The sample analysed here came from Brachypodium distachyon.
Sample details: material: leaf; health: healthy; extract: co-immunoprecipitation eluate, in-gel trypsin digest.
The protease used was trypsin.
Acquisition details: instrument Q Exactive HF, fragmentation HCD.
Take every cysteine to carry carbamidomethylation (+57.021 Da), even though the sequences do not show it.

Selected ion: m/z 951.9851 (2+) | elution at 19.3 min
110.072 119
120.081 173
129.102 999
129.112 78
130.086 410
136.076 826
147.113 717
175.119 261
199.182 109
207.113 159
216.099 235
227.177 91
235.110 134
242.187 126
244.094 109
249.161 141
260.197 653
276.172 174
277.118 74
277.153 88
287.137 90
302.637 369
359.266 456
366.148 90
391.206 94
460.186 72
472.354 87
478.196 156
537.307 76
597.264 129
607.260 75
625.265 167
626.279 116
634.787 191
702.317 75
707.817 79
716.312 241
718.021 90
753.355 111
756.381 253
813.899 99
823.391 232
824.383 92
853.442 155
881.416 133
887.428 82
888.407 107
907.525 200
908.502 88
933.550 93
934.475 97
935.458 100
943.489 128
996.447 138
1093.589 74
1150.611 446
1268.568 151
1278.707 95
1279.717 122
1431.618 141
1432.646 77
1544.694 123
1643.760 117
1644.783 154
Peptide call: YAGGEFKGADGTNYIVLK
Estimated confidence: 99%
Lower-ranked matches: none found
Mods: none | Chemical formula: C87H131N21O27 | Theoretical neutral mass: 1901.9523 Da | Mass error: +1.7 ppm | Cleavages seen: 12 of 17 | Protein: 20 kDa chaperonin, chloroplastic (LOC100837856, I1H026) | Residues: 221-238 | Precursor neutral mass: 1901.956 Da | Stretches of unproven order: Y1-A2, G3-E5, G11-N13
Matched peaks: imm(F) 120.081, y(1)-H2O+ 129.102, y(1)-NH3+ 130.086, imm(Y) 136.076, y(1)+ 147.113, a(2)+ 207.113, int(TN) 216.099, b(2)+ 235.110, y(2)-H2O+ 242.187, int(GGE) 244.094, int(YI-CO) 249.161, y(2)+ 260.197, int(FK) 276.172, int(EF) 277.118, int(YI) 277.153, y(3)+ 359.266, b(5)-H2O+ 460.186, y(4)+ 472.354, b(5)+ 478.196, a(6)+ 597.264, b(6)-H2O+ 607.260, b(6)+ 625.265, b(13)-NH3++ 626.279, b(13)++ 634.787, b(14)++ 716.312, b(7)+ 753.355, b(9)+ 881.416, y(8)+ 907.525, b(10)+ 996.447, y(10)+ 1093.589, y(11)+ 1150.611, b(13)+ 1268.568, y(12)+ 1278.707, y(12)+ 13C 1279.717, b(14)+ 1431.618, b(15)+ 1544.694, b(16)+ 1643.760